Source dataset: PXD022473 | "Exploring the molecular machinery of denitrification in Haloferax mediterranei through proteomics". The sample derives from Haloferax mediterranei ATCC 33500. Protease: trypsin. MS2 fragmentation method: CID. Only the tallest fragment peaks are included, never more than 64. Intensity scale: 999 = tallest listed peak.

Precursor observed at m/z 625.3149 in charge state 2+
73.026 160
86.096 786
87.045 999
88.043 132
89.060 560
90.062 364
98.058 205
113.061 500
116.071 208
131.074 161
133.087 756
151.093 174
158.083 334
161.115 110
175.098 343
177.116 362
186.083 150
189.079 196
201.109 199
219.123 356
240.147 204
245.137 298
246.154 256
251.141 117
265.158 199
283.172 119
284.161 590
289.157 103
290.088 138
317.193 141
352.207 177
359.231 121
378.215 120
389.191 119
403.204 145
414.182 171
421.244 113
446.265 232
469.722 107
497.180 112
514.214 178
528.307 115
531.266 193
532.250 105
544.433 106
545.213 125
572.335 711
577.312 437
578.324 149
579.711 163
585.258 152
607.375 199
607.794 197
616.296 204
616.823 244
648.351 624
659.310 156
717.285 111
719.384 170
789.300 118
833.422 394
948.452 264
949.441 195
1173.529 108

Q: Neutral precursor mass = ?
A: 1248.615 Da, where the mass equals 2 times (m/z − 1.00728).

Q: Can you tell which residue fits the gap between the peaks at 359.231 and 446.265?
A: The peaks are 87.034 apart, matching serine (S) with residue mass 87.032.

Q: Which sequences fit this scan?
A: STLDNAAMSLAR
P(correct): 0.99

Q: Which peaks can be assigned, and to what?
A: 86.096: imm. L/I, 246.154: y2, 284.161: b3-H2O, 359.231: y3, 446.265: y4, 514.214: b5-NH3, 531.266: y10 2+, 577.312: y5, 585.258: b6-NH3, 616.296: p-H2O 2+, 648.351: y6, 719.384: y7, 833.422: y8, 948.452: y9

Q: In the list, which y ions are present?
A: y2, y3, y4, y5, y6, y7, y8, y9 and y10.

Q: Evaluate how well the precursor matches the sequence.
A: Calculated m/z: 625.3139; error: +1.6 ppm.

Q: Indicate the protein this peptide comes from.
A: phosphoenolpyruvate carboxylase (pepC, I3R7V5), residues 785 to 796.